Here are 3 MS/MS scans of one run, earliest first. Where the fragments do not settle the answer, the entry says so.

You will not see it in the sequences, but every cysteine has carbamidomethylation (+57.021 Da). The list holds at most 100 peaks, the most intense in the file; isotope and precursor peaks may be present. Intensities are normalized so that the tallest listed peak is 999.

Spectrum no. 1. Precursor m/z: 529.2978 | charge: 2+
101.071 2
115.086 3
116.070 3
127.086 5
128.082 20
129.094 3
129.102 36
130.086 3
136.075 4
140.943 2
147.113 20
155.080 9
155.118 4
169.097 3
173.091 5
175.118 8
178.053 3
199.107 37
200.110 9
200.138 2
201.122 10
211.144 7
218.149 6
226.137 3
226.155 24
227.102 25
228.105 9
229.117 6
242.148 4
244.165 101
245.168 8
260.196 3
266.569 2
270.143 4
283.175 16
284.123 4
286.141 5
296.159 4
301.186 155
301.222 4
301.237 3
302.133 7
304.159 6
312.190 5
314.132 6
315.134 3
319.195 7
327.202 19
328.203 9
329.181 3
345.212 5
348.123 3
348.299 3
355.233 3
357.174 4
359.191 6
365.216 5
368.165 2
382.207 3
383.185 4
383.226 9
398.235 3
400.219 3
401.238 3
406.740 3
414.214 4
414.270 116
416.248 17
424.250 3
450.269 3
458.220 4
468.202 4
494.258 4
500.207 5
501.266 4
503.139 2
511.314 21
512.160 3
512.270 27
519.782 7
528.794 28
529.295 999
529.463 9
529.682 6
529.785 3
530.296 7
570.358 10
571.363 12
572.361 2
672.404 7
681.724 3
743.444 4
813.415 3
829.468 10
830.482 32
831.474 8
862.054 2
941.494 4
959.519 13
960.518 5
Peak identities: nothing assigned
Shortlist: unknown

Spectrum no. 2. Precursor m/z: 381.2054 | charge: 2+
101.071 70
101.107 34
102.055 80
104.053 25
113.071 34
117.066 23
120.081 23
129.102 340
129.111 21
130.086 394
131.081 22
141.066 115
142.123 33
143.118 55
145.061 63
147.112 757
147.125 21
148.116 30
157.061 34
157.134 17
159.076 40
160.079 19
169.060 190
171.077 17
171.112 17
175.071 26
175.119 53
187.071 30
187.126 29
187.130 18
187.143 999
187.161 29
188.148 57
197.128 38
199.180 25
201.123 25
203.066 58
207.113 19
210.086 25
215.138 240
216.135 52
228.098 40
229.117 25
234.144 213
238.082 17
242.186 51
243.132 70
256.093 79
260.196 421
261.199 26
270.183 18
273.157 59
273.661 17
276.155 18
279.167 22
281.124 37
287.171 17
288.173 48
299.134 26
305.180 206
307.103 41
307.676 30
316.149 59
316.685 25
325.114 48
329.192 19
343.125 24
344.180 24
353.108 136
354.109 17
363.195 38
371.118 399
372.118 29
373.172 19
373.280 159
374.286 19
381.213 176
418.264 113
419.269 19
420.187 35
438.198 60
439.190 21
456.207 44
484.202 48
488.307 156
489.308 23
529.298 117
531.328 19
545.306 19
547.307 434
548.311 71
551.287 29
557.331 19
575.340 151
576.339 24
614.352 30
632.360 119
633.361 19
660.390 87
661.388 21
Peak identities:
147.112 → y1
260.196 → y2
371.118 → b4-H2O
130.086 → y1-NH3
129.102 → y1-H2O
169.060 → b2-H2O
373.280 → y3
488.307 → y4
575.340 → y5
632.360 → y6
102.055 → a1
256.093 → b3-H2O
316.149 → internal-SDL
242.186 → y2-H2O
484.202 → b5-H2O
288.173 → y5++
159.076 → a2
101.107 → immonium K
307.676 → y6-H2O++
614.352 → y6-H2O
148.116 → y1 isotope
187.071 → b2
372.118 → b4-H2O isotope
261.199 → y2 isotope
316.685 → y6++
576.339 → y5 isotope
489.308 → y4 isotope
279.167 → y5-H2O++
633.361 → y6 isotope
373.172 → internal-GSDL
374.286 → y3 isotope
557.331 → y5-H2O
Shortlist:
- EGSDLLK (prob. 98%)
Modifications: none
Precursor error: -0.6 ppm
Taxon: Marchantia polymorpha
Probably mixed in: TLEIASK (2+), giving b2 215.138, y2 234.144, y3 305.180, b3 344.180, y4 418.264, y5 547.307, y6 660.390

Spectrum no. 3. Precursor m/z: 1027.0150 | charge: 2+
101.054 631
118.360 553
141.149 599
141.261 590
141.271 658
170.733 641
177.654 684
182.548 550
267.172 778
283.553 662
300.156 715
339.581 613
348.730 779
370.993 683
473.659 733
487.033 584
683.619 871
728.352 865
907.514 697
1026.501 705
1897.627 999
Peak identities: nothing assigned
Shortlist: no peptide assigned

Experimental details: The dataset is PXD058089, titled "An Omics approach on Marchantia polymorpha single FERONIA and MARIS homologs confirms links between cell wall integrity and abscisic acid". The material is from Marchantia polymorpha. Recorded for this sample: run type: fraction series; material: thallus with rhizoids; pooled conditions: Tak-1, Tak-2, Mpfer-1, Mpmri-1; extract: strong cation exchange fractionation; fraction: SCX fraction 5. Proteins were subjected to digestion with trypsin. Spectra from Q Exactive Plus, fragmentation method HCD.